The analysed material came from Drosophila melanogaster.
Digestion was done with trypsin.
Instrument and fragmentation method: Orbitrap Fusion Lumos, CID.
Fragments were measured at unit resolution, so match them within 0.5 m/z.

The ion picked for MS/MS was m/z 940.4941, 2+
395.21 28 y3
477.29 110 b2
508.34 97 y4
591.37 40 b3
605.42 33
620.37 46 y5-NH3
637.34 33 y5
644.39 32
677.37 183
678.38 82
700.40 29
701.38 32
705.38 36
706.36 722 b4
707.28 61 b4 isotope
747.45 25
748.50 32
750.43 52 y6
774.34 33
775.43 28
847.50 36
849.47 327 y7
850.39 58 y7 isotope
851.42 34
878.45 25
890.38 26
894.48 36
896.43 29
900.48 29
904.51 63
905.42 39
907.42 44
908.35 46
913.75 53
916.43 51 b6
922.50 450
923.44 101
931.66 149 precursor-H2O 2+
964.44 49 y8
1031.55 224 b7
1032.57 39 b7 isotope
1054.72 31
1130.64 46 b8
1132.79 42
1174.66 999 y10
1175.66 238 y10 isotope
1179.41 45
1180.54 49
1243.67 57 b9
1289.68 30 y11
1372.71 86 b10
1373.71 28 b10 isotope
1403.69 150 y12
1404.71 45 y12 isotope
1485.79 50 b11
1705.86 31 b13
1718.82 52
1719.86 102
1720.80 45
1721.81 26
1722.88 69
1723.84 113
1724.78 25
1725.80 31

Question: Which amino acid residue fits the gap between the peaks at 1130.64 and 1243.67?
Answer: Subtraction gives 113.03, which matches the residue mass of leucine or isoleucine (L/I) (113.08).

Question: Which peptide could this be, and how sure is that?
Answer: [TMTpro]-GDNDPIDVIEIGYR, 99%

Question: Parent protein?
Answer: Inorganic pyrophosphatase (Nurf-38, O77460), residues 165 to 178 (other genes whose proteins hold it: 2).

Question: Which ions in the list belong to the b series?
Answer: b2, b3, b4, b6, b7, b8, b9, b10, b11 and b13.

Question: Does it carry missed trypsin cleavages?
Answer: Missed cleavages: none.

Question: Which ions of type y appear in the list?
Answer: y3, y4, y5, y6, y7, y8, y10, y11 and y12.